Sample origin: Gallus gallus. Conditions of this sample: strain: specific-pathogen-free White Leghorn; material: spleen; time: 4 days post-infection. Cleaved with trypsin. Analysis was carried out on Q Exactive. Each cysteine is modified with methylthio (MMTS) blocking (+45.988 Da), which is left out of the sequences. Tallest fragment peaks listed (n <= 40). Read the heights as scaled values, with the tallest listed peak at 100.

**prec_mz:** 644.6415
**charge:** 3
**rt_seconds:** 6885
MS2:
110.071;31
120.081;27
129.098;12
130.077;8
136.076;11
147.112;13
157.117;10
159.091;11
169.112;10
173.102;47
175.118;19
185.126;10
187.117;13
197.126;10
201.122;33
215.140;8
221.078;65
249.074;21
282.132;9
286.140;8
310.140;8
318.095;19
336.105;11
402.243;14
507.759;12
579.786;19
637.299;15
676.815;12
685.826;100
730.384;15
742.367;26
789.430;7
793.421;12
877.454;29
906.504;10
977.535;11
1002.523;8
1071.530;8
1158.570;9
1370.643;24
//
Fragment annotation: y1 +R = 175.118 | y3 +NI = 402.243 | y6 +NVD = 730.384 | y7 +F = 877.454 | y8++ +H = 507.759 | y9 +G = 1071.530 | y10 +S = 1158.570 | y10++ = 579.786 | y11++ +D = 637.299 | y12 +P = 1370.643 | y12++ = 685.826 | y13++ +L = 742.367 | b2 +CV = 249.074 | b3 +S = 336.105 | y12-H2O++ = 676.815 | b3-H2O = 318.095 | a2 = 221.078 | internal SI = 201.122 | Imm-H = 110.071 | Imm-F = 120.081
Possible sequences: {"CVSILPDSGHFNVDNIR": "99%"}
Modifications: only the fixed ones
Chemical formula: C82H130N24O26S2
Error: -0.1 ppm
Protein: T-complex protein 1 subunit theta (CCT8, Q6EE31)
Location: 187-203
Termini: one end was not made by the enzyme
Order not shown by the fragments: C1-V2, N12-D14, N15-I16